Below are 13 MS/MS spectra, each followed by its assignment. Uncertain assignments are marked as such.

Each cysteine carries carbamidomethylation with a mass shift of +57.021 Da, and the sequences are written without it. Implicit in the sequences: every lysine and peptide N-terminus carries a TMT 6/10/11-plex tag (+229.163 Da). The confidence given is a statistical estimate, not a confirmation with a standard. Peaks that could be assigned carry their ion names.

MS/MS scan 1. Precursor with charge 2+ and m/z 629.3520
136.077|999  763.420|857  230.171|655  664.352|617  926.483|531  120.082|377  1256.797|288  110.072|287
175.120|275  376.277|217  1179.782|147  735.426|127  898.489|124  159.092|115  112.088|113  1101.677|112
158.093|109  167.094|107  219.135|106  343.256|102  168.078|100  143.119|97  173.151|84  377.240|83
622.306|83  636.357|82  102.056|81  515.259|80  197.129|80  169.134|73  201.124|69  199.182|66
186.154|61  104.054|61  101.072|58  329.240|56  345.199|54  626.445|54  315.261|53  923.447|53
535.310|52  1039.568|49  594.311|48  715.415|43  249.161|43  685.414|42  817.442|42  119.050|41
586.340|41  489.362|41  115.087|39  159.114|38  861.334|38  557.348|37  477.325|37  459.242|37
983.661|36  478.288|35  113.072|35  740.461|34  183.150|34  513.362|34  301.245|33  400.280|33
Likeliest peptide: not identified

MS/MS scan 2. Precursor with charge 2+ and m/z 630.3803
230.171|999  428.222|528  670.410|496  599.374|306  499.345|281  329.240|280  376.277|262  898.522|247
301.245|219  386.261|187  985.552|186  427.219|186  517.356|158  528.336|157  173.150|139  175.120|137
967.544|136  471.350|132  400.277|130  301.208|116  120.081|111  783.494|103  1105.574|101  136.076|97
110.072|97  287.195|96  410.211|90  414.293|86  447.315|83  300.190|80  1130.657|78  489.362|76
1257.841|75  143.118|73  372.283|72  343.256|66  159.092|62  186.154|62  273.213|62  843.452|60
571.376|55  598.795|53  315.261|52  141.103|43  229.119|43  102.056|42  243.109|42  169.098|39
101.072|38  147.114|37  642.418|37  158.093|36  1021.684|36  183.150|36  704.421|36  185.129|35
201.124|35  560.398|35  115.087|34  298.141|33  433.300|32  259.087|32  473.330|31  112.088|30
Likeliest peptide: unidentified

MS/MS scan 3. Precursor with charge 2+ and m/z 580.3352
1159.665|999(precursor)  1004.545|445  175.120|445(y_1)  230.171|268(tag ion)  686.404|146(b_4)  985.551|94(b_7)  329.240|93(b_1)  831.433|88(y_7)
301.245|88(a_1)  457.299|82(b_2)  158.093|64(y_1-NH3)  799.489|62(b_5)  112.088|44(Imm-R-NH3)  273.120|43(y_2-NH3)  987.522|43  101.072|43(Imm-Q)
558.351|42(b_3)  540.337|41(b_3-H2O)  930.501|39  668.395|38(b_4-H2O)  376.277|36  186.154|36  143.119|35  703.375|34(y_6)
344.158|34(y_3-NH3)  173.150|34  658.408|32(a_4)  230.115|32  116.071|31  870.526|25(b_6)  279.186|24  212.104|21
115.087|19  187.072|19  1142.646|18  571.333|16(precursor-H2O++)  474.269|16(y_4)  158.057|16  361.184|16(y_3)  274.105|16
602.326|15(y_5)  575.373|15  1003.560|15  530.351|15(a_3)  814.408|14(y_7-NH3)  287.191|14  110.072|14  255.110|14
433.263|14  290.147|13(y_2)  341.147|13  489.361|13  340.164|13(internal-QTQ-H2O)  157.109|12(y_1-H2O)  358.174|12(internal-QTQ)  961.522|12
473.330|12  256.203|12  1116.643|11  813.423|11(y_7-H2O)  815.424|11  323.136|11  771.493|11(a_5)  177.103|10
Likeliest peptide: VQTQIADR
Conf.: 98%
Alternatives: none close
Bonds covered: 7 of 7; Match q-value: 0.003; Protein: Elongation factor G (fusA, A0A1K0ISR6); Residues whose order the peaks leave open: none

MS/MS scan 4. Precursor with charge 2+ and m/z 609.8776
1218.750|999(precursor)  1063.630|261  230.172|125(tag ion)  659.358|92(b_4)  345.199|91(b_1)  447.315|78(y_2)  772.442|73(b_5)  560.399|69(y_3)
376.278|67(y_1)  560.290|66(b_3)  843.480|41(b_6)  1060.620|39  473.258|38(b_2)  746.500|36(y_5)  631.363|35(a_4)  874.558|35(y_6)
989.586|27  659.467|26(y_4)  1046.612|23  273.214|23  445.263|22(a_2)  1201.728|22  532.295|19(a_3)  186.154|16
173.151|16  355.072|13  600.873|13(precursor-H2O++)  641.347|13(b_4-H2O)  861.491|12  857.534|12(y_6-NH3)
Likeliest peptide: DQSVIAK
Conf.: 98%
Alternatives: none close
Bonds covered: 6 of 6; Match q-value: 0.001; Protein: Adenosylhomocysteinase (ahcY, Q0KF25); Residues whose order the peaks leave open: none

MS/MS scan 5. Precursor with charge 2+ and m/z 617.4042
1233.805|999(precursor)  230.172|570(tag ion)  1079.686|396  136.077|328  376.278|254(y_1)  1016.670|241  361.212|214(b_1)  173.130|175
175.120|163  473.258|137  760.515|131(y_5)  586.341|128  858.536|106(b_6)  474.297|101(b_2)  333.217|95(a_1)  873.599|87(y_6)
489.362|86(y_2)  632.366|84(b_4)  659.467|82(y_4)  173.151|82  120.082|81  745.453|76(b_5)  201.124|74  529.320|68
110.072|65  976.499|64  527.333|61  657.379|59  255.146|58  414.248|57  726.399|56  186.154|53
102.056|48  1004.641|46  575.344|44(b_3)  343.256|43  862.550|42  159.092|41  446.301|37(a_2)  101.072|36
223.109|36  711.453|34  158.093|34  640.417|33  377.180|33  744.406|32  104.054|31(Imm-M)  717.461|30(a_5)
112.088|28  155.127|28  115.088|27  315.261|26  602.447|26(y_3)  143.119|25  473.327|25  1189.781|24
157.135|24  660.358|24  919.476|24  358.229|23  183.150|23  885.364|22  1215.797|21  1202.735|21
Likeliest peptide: MITGLLK
Conf.: 55%
Alternatives: MLTGLLK 35%
The I/L forms fit the peaks equally well.

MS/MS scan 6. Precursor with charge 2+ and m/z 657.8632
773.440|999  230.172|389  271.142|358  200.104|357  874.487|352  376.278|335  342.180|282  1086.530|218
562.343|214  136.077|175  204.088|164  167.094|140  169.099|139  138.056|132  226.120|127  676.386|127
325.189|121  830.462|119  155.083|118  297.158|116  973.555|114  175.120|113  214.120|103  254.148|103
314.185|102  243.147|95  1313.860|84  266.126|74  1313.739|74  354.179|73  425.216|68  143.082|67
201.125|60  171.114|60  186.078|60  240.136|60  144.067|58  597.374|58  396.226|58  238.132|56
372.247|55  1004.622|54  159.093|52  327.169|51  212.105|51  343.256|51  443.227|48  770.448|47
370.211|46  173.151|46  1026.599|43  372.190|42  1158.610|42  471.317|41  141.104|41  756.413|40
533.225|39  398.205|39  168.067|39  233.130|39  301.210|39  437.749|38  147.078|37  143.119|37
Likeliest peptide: not identified

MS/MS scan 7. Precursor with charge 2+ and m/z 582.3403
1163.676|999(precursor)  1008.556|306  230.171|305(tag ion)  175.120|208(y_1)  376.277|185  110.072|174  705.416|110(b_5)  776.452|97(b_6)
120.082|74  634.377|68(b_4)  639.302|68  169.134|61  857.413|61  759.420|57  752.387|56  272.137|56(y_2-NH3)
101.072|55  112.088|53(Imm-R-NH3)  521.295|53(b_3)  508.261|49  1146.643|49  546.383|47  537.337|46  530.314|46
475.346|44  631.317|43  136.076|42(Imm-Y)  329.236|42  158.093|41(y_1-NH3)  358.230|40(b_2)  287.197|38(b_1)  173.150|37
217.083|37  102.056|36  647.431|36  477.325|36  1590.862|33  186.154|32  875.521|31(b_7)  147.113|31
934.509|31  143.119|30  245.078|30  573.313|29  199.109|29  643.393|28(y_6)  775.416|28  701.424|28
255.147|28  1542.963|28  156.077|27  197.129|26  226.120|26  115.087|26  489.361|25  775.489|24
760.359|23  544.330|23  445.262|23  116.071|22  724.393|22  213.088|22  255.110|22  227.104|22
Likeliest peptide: GAYLAAVNR
Conf.: 95%
Alternatives: none close
Bonds covered: 8 of 8; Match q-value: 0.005; Protein: Outer membrane protein assembly factor BamD (bamD, Q0KBQ3); Residues whose order the peaks leave open: none

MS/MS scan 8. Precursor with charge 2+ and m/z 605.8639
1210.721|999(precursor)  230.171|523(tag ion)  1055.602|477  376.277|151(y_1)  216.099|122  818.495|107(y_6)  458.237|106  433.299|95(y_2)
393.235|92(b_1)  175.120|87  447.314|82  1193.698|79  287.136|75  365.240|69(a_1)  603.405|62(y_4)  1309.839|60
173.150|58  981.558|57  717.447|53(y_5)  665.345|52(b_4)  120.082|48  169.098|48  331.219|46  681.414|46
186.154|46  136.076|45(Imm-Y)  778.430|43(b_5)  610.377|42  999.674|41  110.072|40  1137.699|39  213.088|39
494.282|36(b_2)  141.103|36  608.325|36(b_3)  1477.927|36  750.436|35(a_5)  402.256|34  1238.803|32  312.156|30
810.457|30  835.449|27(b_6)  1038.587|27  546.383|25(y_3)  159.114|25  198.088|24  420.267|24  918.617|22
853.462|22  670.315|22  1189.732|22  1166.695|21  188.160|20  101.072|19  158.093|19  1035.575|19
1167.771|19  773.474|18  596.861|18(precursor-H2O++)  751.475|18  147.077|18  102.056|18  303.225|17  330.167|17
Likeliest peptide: YTNGLGK
Conf.: 90%
Alternatives: none close
Bonds covered: 6 of 6; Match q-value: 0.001; Protein: ABC-type transporter, periplasmic component: NitT family (H16_A0359, Q0KER1); Residues whose order the peaks leave open: none

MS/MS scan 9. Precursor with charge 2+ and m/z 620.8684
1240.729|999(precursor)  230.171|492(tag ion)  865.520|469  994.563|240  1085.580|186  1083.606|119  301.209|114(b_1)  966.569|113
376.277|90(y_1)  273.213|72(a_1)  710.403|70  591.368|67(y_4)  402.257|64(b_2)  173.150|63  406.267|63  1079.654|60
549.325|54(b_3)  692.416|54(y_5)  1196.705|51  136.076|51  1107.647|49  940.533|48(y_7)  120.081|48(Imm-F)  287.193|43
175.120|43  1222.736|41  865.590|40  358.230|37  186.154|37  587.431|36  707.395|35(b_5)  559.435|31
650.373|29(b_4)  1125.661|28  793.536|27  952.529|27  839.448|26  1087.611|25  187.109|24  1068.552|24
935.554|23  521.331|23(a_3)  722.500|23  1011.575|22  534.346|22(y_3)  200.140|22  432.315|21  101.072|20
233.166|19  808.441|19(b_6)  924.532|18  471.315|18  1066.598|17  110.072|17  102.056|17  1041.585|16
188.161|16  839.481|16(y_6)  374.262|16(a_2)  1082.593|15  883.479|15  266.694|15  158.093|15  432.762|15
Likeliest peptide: ATFTGTGK
Conf.: 95%
Alternatives: none close
Bonds covered: 7 of 7; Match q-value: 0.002; Protein: M20/M25/M40 family metallo-hydrolase (H16_B1105, Q0K278); Residues whose order the peaks leave open: none

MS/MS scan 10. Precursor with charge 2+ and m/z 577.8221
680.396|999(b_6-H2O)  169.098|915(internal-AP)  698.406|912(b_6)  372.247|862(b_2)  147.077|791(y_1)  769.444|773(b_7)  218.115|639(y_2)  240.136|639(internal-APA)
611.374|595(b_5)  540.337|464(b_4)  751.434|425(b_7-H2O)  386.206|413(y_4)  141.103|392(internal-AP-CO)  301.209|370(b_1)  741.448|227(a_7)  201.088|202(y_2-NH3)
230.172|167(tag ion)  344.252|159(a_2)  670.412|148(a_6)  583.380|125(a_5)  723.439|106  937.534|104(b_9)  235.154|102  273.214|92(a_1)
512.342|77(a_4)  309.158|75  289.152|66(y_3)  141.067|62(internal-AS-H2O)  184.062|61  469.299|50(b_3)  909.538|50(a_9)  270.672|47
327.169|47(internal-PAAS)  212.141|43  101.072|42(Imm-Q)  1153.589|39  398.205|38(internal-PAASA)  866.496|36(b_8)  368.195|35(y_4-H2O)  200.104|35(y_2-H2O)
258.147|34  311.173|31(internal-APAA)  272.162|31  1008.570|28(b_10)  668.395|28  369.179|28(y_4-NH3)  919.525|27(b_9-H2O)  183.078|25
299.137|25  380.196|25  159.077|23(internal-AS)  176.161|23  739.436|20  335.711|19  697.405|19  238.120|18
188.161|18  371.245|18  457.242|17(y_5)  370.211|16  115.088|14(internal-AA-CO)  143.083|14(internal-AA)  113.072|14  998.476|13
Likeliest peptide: AAPAASAPAAQ
Conf.: 99%
Alternatives: none close
Bonds covered: 10 of 10; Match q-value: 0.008; Protein: Uncharacterized protein (H16_A3058, Q0K788); Residues whose order the peaks leave open: none

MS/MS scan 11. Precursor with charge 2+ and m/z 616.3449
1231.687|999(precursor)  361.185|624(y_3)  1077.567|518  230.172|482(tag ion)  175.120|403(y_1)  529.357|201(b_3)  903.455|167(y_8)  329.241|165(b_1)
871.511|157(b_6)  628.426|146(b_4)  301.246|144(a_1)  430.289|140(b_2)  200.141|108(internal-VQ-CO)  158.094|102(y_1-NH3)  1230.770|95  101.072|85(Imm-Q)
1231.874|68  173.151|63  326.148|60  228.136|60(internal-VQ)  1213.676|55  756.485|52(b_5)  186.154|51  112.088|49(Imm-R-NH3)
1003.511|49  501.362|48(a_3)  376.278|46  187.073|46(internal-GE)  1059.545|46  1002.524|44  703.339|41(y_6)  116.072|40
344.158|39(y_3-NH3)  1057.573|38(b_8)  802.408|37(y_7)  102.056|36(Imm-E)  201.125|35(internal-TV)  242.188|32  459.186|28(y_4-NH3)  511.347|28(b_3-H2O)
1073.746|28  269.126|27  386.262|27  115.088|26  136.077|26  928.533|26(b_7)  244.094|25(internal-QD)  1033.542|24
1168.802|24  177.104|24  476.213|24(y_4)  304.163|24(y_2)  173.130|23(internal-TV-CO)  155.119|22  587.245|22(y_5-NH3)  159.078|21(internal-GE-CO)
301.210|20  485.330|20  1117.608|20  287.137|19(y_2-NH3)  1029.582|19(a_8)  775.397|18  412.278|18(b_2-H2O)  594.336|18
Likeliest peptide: VTVVQDGER
Conf.: 99%
Alternatives: none close
Bonds covered: 8 of 8; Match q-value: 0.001; Protein: ATP-dependent Clp protease ATP-binding subunit (clpC2, Q0K1F3); Residues whose order the peaks leave open: none

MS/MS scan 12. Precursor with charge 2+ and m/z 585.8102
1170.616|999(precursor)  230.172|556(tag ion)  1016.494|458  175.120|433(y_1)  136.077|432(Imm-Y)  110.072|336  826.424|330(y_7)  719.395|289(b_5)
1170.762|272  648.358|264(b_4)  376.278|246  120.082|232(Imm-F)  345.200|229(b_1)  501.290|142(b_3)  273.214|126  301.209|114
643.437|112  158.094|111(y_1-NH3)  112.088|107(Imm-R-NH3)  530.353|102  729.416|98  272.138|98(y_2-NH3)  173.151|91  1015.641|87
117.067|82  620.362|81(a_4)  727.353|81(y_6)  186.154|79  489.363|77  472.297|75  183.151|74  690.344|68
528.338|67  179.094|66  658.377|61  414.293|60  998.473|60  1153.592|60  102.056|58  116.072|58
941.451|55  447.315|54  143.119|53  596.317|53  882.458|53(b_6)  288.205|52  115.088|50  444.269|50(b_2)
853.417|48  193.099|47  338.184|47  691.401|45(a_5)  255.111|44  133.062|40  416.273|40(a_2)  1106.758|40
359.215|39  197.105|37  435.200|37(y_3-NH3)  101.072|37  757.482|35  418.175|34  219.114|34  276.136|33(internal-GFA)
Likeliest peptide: DVGFAYNR
Conf.: 95%
Alternatives: none close
Bonds covered: 7 of 7; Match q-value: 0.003; Protein: Orotate phosphoribosyltransferase (pyrE, Q0KF45); Residues whose order the peaks leave open: none

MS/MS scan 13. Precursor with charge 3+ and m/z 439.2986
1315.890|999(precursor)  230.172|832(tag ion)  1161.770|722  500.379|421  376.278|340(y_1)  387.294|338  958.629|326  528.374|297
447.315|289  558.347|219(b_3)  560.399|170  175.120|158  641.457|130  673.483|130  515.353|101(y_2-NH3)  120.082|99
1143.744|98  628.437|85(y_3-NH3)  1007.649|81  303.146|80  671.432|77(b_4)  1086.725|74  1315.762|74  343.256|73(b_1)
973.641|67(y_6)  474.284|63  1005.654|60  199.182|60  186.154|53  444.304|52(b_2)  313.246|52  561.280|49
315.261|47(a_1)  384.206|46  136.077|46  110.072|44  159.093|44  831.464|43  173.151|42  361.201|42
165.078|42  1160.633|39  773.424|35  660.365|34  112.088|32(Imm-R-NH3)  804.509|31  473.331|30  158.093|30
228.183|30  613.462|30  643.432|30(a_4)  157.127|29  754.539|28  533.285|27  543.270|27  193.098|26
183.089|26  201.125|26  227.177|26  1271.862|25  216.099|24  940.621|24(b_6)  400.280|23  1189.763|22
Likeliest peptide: ITNILRK
Conf.: 75%
Alternatives: none close

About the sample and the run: Material from Cupriavidus necator H16 was analysed. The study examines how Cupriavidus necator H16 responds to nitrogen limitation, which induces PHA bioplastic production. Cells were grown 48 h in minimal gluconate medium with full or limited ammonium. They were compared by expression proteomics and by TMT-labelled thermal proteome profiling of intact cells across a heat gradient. Proteolysis was carried out with trypsin. Instrument | Q Exactive. The software merged each recognised isotope cluster into one peak at charge 1.